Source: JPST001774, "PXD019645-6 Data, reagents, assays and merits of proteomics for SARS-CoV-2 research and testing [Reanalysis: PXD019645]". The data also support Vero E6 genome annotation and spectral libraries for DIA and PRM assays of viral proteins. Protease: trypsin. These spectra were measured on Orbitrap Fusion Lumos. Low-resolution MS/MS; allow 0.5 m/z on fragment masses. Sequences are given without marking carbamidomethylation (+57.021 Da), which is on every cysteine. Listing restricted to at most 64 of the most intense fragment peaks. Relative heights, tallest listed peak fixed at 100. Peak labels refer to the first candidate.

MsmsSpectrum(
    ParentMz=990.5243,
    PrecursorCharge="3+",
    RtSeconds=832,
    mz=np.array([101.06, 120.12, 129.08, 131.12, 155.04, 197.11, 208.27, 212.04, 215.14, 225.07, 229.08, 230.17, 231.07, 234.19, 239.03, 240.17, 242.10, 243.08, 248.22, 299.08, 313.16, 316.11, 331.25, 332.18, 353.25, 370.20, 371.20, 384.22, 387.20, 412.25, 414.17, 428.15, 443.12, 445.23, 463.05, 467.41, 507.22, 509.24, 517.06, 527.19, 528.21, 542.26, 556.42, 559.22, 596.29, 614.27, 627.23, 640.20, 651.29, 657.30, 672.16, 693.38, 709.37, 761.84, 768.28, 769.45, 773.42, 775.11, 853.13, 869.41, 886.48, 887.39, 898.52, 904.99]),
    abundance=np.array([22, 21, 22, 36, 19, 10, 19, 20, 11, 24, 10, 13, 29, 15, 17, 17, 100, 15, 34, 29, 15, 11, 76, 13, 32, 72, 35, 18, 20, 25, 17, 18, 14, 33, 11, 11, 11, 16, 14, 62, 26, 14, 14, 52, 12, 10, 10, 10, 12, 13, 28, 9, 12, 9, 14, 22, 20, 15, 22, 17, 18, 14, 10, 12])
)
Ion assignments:
ion	m/z
y2 +SK	234.19
y3 +P	331.25
y4 +N	445.23
y5 +N	559.22
y7 +TL	773.42
y8 +L	886.48
y1-H2O	129.08
y3-H2O	313.16
y5-NH3	542.26
b2-H2O	225.07
b3-H2O	353.25
a2	215.14
y6 or b6	672.16
imm(F)	120.12
ID: LEQFPGGSIDLQKENSGIGILTLNNPSK (prob. 90%)
PTMs: none
Formula: C130H213N35O44
Precursor mass error: +0.2 ppm
Bond coverage: 6 of 27
Observed mass: 2968.551 Da